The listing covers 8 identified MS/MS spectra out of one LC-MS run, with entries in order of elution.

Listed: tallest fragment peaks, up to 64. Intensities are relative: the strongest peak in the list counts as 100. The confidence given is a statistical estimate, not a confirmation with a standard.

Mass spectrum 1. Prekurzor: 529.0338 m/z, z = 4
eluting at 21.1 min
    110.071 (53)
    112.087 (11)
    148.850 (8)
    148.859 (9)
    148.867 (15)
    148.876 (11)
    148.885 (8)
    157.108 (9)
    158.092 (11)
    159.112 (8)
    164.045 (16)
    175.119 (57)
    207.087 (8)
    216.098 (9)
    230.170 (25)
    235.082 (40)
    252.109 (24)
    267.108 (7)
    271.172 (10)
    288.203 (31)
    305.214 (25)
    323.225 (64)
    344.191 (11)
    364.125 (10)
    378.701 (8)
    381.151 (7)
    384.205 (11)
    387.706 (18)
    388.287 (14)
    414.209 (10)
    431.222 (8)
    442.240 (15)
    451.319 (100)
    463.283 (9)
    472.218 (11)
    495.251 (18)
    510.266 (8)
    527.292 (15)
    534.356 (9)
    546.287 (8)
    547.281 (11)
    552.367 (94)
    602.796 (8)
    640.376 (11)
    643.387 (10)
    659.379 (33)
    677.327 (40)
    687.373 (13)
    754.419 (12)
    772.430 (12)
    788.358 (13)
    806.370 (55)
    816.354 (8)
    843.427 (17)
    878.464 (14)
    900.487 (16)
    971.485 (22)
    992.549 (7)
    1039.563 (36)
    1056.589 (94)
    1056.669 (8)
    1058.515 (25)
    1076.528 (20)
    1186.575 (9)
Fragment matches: 110.071: imm(H); 305.214: cleaved tag; 344.191: b4^2; 378.701: b5-H2O^2; 387.706: b5^2; 431.222: b6^2; 451.319: y1; 463.283: b2; 495.251: b7^2; 534.356: y2-H2O; 552.367: y2; 602.796: b9^2; 659.379: a4; 687.373: b4; 843.427: b6-H2O; 971.485: b7-H2O; 1058.515: b8-H2O; 1076.528: b8; 1186.575: b9-H2O
Candidate peptides:
  (+304.21)-ASSHSSQSQGGGSVTK(+304.21) 99%
Theoretical neutral mass: 2112.1057 Da; Precursor error: +0.2 ppm; Backbone bonds with an ion: 9 of 15; Order taken from the database: A1-S2, S3-H4, G10-V14

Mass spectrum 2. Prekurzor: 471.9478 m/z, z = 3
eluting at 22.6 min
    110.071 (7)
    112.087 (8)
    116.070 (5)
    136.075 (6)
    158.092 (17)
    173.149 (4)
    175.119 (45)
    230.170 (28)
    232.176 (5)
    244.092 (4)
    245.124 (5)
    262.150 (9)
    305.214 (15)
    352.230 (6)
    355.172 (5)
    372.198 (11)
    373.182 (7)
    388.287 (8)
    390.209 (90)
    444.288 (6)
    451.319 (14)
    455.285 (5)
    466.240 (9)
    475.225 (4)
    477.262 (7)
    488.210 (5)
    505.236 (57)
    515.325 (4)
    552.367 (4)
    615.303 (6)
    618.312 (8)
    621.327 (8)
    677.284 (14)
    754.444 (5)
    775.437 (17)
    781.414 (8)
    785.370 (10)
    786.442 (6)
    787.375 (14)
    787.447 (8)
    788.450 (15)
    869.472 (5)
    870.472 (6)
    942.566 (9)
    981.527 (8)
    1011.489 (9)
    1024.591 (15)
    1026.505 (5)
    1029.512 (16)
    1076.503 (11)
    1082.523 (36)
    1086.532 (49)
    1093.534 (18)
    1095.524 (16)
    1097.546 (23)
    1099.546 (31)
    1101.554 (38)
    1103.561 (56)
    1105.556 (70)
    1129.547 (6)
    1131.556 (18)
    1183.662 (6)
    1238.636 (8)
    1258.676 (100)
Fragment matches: 112.087: imm(R-NH3); 305.214: cleaved tag; 451.319: y1; 477.262: y6^2; 515.325: b2-NH3; 552.367: y2; 775.437: b4
Candidate peptides:
  (+304.21)-RAQDSTK(+304.21) 90%
Theoretical neutral mass: 1412.8233 Da; Precursor error: -1.2 ppm; Backbone bonds with an ion: 4 of 6; Order taken from the database: A2-D4

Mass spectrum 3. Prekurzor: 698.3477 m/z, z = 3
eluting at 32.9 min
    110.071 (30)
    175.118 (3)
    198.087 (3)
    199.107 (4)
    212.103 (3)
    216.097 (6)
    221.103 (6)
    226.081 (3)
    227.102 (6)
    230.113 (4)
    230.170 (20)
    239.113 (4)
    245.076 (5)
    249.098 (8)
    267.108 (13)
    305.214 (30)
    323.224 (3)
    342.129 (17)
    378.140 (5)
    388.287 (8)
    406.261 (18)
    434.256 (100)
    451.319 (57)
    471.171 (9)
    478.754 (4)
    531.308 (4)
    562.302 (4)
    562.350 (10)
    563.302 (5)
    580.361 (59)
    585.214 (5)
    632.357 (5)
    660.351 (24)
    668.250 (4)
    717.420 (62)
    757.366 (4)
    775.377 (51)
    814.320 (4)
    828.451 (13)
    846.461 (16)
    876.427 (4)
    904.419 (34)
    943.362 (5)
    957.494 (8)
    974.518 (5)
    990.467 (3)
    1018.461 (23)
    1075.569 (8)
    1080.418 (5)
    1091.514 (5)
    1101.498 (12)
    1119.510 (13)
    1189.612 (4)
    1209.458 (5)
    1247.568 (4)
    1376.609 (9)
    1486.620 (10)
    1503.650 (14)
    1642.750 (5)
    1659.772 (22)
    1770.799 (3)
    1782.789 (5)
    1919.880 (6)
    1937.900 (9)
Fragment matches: 110.071: imm(H); 198.087: int(NT-H2O); 199.107: int(PE-CO); 212.103: int(TQ-H2O); 216.097: int(NT); 227.102: int(PE); 230.113: int(TQ); 239.113: int(EH-CO); 245.076: int(ED); 249.098: int(EH-H2O); 267.108: int(EH); 305.214: cleaved tag; 342.129: int(PED); 406.261: a1; 434.256: b1; 451.319: y1; 471.171: int(PEDE); 478.754: y5-H2O^2; 531.308: b2; 562.350: y2-H2O; 580.361: y2; 585.214: int(PEDEN); 632.357: a3; 660.351: b3; 717.420: y3; 757.366: b4-H2O; 775.377: b4; 828.451: y4-H2O; 846.461: y4; 876.427: a5; 904.419: b5; 957.494: y5-NH3; 974.518: y5; 990.467: a6; 1018.461: b6; 1075.569: y6; 1091.514: a7; 1101.498: b7-H2O; 1119.510: b7; 1189.612: y7; 1247.568: b8; 1376.609: b9; 1642.750: y11-NH3; 1659.772: y11
Candidate peptides:
  (+304.21)-EPEDENTQEHEK(+304.21) 99%
Theoretical neutral mass: 2092.0206 Da; Precursor error: +0.3 ppm; Backbone bonds with an ion: 11 of 11; Order taken from the database: none

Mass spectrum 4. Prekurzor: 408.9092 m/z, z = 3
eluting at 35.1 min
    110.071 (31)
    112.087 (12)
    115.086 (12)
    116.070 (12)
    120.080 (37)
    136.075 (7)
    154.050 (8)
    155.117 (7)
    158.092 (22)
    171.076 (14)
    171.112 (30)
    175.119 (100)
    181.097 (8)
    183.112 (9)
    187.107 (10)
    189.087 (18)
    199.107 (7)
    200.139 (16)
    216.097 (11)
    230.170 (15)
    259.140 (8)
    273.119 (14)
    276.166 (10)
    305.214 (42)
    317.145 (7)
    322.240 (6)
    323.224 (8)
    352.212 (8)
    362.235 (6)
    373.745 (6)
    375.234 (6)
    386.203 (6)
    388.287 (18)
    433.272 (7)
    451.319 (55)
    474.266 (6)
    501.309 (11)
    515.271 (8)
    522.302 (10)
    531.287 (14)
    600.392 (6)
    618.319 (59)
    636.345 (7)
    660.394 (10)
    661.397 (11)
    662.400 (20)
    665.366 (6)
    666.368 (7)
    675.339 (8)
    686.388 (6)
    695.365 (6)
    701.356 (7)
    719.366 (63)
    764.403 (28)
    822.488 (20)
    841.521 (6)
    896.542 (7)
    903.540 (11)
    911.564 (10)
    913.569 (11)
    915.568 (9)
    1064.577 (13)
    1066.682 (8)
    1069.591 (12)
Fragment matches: 112.087: imm(R-NH3); 120.080: imm(F); 158.092: y1-NH3; 175.119: y1; 259.140: y2-NH3; 276.166: y2; 305.214: cleaved tag; 352.212: b4^2; 375.234: y3; 501.309: b2-NH3; 522.302: y4; 636.345: y5; 686.388: b4-NH3; 764.403: y7
Candidate peptides:
  (+304.21)-RGANFVTR 99%
Theoretical neutral mass: 1223.7059 Da; Precursor error: -0.1 ppm; Backbone bonds with an ion: 6 of 7; Order taken from the database: G2-A3

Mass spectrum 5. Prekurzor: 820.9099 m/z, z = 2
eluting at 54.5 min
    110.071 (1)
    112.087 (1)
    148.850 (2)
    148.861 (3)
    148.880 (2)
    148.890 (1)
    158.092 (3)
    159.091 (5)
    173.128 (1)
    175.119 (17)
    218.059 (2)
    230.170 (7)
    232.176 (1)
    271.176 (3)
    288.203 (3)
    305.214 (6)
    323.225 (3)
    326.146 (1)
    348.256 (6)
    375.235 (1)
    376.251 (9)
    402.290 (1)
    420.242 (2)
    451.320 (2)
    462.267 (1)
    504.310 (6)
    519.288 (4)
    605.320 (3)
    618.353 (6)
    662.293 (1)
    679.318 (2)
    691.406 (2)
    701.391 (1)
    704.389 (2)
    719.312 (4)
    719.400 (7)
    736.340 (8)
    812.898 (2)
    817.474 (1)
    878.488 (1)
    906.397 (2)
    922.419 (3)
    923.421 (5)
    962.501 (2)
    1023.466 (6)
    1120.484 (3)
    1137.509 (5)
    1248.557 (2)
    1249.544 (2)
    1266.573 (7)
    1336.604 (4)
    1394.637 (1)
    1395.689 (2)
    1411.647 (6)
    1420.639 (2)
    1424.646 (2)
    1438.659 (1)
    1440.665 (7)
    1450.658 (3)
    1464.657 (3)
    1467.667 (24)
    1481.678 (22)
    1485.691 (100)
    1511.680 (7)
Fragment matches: 112.087: imm(R-NH3); 158.092: y1-NH3; 159.091: imm(W); 175.119: y1; 271.176: y2-NH3; 288.203: y2; 305.214: cleaved tag; 348.256: a1; 375.235: y3; 376.251: b1; 462.267: y4; 504.310: b2; 519.288: y5; 618.353: b3; 662.293: y6-NH3; 679.318: y6; 691.406: a4; 701.391: b4-H2O; 719.312: y7-NH3; 719.400: b4; 736.340: y7; 922.419: y8; 962.501: b6; 1023.466: y9; 1120.484: y10-NH3; 1137.509: y10
Candidate peptides:
  (+304.21)-AQNTWGC(+57.02)GSSLR 99%
Theoretical neutral mass: 1639.8061 Da; Precursor error: -0.5 ppm; Backbone bonds with an ion: 11 of 11; Order taken from the database: none

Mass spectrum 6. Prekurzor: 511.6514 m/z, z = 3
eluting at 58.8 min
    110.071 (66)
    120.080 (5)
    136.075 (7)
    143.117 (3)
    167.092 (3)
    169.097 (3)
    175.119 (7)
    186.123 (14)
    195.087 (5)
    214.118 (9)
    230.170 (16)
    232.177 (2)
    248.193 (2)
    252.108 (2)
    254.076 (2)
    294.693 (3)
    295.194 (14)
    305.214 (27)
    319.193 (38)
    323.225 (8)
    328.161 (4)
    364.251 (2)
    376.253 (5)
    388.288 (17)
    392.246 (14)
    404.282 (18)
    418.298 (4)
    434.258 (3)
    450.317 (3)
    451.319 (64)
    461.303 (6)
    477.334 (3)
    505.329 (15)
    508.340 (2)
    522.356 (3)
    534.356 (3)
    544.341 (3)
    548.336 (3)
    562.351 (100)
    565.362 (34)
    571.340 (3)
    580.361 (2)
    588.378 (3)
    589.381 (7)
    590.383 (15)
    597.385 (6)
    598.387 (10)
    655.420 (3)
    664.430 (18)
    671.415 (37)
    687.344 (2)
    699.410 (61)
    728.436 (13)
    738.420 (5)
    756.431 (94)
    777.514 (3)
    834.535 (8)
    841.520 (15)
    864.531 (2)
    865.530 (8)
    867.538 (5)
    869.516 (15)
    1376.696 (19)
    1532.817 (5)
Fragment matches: 110.071: imm(H); 167.092: int(GH-CO); 186.123: int(VN-CO); 195.087: int(GH); 214.118: int(VN); 252.108: int(GHG); 305.214: cleaved tag; 364.251: a1; 392.246: b1; 451.319: y1; 477.334: a2; 505.329: b2; 534.356: a3; 544.341: b3-H2O; 548.336: y2-NH3; 562.351: b3; 565.362: y2; 664.430: y3; 671.415: a4; 699.410: b4; 728.436: a5; 738.420: b5-H2O; 756.431: b5; 777.514: y4; 834.535: y5; 841.520: a6; 869.516: b6
Candidate peptides:
  (+304.21)-SLGHGLVNK(+304.21) 99%
Theoretical neutral mass: 1531.9332 Da; Precursor error: -0.5 ppm; Backbone bonds with an ion: 8 of 8; Order taken from the database: none

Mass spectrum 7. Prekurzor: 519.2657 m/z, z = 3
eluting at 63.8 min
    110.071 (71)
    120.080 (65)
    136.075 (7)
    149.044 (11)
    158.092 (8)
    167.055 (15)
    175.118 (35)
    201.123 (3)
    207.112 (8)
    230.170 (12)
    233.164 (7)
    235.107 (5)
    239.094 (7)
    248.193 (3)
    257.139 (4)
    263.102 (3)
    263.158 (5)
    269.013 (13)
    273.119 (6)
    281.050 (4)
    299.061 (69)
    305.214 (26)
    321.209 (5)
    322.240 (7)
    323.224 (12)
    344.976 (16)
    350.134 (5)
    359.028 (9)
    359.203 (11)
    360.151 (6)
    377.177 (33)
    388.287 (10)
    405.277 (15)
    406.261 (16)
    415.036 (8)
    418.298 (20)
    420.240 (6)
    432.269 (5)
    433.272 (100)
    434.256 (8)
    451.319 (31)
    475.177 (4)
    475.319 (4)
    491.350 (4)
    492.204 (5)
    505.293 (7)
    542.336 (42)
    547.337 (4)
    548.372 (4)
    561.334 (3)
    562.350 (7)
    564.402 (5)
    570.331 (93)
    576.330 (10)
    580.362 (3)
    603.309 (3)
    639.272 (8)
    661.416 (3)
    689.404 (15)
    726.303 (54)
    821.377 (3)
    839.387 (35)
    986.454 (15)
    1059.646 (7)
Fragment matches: 110.071: imm(H); 120.080: imm(F); 158.092: y1-NH3; 175.118: y1; 201.123: int(IS); 207.112: int(SF-CO); 235.107: int(SF); 263.102: int(FD); 273.119: y2-NH3; 305.214: cleaved tag; 350.134: int(SFD); 359.203: b3^2; 360.151: y3-NH3; 377.177: y3; 405.277: a1; 433.272: b1; 475.177: y4-NH3; 492.204: y4; 542.336: a2; 570.331: b2; 639.272: y5; 689.404: a3; 726.303: y6; 821.377: y7-H2O; 839.387: y7; 986.454: y8
Candidate peptides:
  (+304.21)-QHFISFDSDR 99%
Theoretical neutral mass: 1554.7751 Da; Precursor error: +0.1 ppm; Backbone bonds with an ion: 8 of 9; Order taken from the database: S8-D9

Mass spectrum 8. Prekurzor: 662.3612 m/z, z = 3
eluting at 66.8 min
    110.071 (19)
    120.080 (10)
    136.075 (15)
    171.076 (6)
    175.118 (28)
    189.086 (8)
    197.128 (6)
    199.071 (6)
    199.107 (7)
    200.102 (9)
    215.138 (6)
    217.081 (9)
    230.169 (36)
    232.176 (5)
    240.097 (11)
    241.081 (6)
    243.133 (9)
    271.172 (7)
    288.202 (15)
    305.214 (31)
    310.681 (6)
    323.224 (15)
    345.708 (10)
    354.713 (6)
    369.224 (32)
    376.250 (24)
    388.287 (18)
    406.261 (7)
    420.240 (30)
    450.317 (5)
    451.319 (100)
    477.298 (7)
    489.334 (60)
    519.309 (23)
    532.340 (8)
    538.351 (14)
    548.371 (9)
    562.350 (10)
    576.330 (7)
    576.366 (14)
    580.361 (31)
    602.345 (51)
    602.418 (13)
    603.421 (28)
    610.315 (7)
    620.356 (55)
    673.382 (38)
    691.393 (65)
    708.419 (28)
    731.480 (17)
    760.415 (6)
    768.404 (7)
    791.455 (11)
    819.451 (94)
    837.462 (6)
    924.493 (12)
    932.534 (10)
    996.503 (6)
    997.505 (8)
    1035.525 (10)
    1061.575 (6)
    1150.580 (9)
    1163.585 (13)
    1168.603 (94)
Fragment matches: 189.086: int(ES-CO); 199.071: int(ES-H2O); 200.102: int(AQ); 215.138: int(LE-CO); 217.081: int(ES); 243.133: int(LE); 305.214: cleaved tag; 345.708: y3-H2O^2; 354.713: y3^2; 420.240: b1; 451.319: y1; 519.309: b2; 562.350: y2-H2O; 580.361: y2; 602.345: b3-H2O; 620.356: b3; 673.382: b4-H2O; 691.393: b4; 708.419: y3; 791.455: a5; 819.451: b5; 837.462: y4; 924.493: y5; 932.534: b6; 1035.525: y6-H2O; 1061.575: b7
Candidate peptides:
  (+304.21)-DVTAQLESEQEK(+304.21) 99%
Theoretical neutral mass: 1984.0610 Da; Precursor error: +0.4 ppm; Backbone bonds with an ion: 11 of 11; Order taken from the database: none

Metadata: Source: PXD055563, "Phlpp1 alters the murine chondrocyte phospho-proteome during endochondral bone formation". Derived from Mus musculus. The digest was prepared with trypsin. MS used: Orbitrap Fusion Lumos.